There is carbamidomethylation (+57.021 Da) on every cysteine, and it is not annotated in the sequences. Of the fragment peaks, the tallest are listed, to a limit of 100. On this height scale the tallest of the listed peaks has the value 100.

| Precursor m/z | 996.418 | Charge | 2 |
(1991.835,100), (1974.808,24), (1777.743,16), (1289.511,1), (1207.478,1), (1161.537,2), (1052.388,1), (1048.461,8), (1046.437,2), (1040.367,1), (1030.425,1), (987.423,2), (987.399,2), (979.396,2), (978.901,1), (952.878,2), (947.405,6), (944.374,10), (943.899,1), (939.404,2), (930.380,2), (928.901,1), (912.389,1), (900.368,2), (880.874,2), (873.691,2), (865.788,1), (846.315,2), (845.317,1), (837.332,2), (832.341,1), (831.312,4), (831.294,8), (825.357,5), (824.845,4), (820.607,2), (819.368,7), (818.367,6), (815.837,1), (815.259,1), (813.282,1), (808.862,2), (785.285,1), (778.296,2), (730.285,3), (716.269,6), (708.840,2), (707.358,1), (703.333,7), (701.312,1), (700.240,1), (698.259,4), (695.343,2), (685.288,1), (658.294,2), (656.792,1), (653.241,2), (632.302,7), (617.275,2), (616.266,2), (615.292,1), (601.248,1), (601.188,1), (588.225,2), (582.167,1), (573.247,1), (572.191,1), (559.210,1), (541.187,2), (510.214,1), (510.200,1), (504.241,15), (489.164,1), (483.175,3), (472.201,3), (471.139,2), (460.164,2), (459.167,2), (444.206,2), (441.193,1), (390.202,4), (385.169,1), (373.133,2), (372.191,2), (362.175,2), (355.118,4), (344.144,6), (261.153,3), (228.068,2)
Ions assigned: {"y2 +NK": 261.153, "y3 +E": 390.202, "y4 +N": 504.241, "y5 +Q": 632.302, "y6 +A": 703.333, "y7 +D": 818.367, "y8 +E": 947.405, "y9 +T": 1048.461, "y10 +L": 1161.537, "y14++": 824.845, "y15 +E": 1777.743, "b3 +DVE": 344.144, "b4 +Q": 472.201, "b6 +DE": 716.269, "b7 +D": 831.294, "b8 +L": 944.374, "b11 +TED": 1289.511, "y3-H2O": 372.191, "y8-NH3": 930.380, "y9-H2O": 1030.425, "y14-H2O++": 815.837, "y15-NH3++": 880.874, "b6-H2O": 698.259, "b7-H2O": 813.282, "a4": 444.206, "prec-H2O++": 987.423, "prec": 1991.835, "internal EQD": 373.133}
Match: DVEQDEDLTEDAQNENK [confident, 99%]
PTMs: none; Bonds covered: 13 of 16; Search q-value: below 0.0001; Protein: Midasin (MDN1, Q12019); Organism: Saccharomyces cerevisiae; Observed mass: 1990.821 Da; Residues whose order the peaks leave open: D1-V2, D5-E6, N16-K17

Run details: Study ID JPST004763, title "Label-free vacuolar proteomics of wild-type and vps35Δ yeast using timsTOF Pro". Sample species: Saccharomyces cerevisiae. Sample details: strain: BY4741; material: isolated vacuoles; genotype: vps35 deletion; time: stationary phase. Protein cleavage by trypsin. Instrument used: timsTOF Pro.